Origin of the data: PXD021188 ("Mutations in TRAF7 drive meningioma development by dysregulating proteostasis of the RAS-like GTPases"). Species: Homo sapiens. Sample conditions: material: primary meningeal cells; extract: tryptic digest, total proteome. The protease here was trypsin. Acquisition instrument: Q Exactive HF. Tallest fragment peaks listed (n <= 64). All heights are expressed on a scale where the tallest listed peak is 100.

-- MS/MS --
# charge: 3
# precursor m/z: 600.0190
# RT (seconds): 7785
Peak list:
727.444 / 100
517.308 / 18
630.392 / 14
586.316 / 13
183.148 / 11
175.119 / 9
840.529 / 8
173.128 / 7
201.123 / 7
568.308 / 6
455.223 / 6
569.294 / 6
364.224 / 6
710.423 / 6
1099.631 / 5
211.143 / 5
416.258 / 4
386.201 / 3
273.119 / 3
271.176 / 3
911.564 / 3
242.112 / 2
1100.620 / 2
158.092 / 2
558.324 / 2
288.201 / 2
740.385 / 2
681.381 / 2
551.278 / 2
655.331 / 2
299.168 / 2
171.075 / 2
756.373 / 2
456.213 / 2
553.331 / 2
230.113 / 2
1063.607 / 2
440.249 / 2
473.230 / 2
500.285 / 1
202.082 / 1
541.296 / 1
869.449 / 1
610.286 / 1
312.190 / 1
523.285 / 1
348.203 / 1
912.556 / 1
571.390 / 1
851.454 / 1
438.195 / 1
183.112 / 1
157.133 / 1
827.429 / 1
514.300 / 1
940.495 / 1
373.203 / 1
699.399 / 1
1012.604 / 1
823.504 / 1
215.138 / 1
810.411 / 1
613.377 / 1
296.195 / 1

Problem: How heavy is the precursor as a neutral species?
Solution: Multiplying (m/z − 1.00728) by 3 gives a neutral mass of 1797.035 Da.

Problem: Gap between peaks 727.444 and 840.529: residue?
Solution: A residue mass of 113.084, that of leucine or isoleucine (L/I), matches the observed gap of 113.085.

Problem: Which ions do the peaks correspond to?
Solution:
727.444 y6
517.308 y4
630.392 y5
586.316 b6
183.148 internal LP-CO
175.119 y1
840.529 y7
173.128 a2
201.123 b2
568.308 b6-H2O
569.294 b6-NH3
364.224 y6 2+
710.423 y6-NH3
1099.631 y10
211.143 internal LP
416.258 y3
386.201 internal LSNA
273.119 internal SNA
271.176 y2-NH3
911.564 y8
158.092 y1-NH3
558.324 a6
288.201 y2
681.381 b7-H2O
299.168 internal NAI
553.331 internal PLTQL
230.113 internal TQ
440.249 internal PLTQ
500.285 y4-NH3
202.082 internal SN
312.190 internal PLT
183.112 b2-H2O
940.495 b10-H2O
699.399 b7
1012.604 y9
823.504 y7-NH3
215.138 internal LT
296.195 b3-H2O

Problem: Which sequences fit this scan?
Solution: LSLSNAISTALPLTQLR, 99%

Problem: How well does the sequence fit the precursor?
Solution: The calculated value is m/z 600.0193, and the resulting error is -0.5 ppm.

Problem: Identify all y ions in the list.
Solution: y1, y2, y3, y4, y5, y6, y7, y8, y9 and y10.

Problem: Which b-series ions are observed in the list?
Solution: b2, b6 and b7.

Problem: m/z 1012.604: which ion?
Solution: The peak at m/z 1012.604 is y9: the last 9 residues (TALPLTQLR), charge 1+.